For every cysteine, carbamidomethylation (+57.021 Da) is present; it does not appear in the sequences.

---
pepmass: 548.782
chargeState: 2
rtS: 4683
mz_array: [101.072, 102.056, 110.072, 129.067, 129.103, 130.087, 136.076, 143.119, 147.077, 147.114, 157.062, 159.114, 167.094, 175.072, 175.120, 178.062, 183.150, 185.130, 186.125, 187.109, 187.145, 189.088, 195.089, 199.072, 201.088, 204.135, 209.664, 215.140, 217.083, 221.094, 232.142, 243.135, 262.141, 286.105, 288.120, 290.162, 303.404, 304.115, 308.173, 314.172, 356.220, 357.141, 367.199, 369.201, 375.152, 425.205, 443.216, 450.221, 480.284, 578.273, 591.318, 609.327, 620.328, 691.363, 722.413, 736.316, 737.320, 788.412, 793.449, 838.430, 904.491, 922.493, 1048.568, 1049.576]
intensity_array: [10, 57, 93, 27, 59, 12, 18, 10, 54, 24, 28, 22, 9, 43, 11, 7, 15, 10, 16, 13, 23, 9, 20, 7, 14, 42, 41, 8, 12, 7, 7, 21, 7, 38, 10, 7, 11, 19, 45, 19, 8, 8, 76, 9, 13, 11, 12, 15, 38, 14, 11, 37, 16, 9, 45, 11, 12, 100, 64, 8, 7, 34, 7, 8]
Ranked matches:
1. SSEALEIYGK - 0.99
Mods: none
Elemental formula: C48H77N11O18
Calculated monoisotopic mass: 1095.5448 Da
Explained intensity: 60%
Bond coverage: 8 of 9
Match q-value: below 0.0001
Protein match: Leucine-rich PPR motif-containing protein, mitochondrial (bsf, Q9VJ86)
Taxon: Drosophila melanogaster
Neutral mass: 1095.549 Da
What each peak is: 147.114 = y1 +K, 204.135 = y2 +G, 367.199 = y3 +Y, 480.284 = y4 +I, 609.327 = y5 +E, 722.413 = y6 +L, 793.449 = y7 +A, 922.493 = y8 +E, 175.072 = b2 +SS, 304.115 = b3 +E, 375.152 = b4 +A, 129.103 = y1-H2O, 130.087 = y1-NH3, 186.125 = y2-H2O, 187.109 = y2-NH3, 591.318 = y5-H2O, 157.062 = b2-H2O, 286.105 = b3-H2O, 357.141 = b4-H2O, 147.077 = a2, 185.130 = int. AL, 189.088 = int. SE-CO, 199.072 = int. SE-H2O, 201.088 = int. EA, 215.140 = int. LE-CO, 217.083 = int. SE, 221.094 = int. YG, 243.135 = int. LE, 288.120 = int. SEA, 314.172 = int. EAL, 356.220 = int. LEI, 443.216 = int. EALE, 102.056 = Imm-E, 136.076 = Imm-Y

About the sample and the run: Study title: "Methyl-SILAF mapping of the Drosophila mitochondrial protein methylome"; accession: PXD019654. The sample derives from Drosophila melanogaster. Proteins were digested with trypsin. The fragments were produced by HCD.